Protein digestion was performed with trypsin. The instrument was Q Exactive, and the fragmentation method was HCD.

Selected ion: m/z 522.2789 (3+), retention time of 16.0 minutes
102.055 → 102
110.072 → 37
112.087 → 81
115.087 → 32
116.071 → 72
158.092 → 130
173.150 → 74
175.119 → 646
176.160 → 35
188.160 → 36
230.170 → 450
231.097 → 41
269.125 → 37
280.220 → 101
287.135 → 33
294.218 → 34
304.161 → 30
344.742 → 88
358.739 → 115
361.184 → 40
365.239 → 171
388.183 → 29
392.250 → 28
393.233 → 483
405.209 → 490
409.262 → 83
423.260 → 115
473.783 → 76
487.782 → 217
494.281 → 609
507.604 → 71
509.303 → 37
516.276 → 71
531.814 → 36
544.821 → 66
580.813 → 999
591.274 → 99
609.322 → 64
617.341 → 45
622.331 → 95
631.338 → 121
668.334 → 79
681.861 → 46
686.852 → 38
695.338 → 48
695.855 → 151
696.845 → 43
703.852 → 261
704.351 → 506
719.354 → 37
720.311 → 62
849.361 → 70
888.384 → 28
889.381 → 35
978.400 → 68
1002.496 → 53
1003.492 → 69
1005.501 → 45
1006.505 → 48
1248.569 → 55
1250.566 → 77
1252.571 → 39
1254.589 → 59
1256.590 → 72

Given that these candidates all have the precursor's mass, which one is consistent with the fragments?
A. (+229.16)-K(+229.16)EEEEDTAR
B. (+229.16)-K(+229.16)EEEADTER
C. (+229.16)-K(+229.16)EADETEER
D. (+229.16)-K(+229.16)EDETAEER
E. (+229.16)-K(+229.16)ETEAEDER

The answer is B.

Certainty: 99%
Assigned peaks:
y1 +R: 175.12
y2 +E: 304.16
y3 +T: 405.21
y5 +AD: 591.27
y6 +E: 720.31
y7 +E: 849.36
y8 +E: 978.40
b1++ +(+229.16)-K(+229.16): 294.22
b2++ +E: 358.74
b3++ +E: 423.26
b4++ +E: 487.78
b6++ +AD: 580.81
b7++ +T: 631.34
b8++ +E: 695.86
y1-NH3: 158.09
y2-NH3: 287.14
y3-NH3: 388.18
b7-H2O++: 622.33
b8-H2O++: 686.85
parent-H2O+++: 516.28
TE internal: 231.10
immonium E: 102.06
immonium R-NH3: 112.09
whole tag: 230.17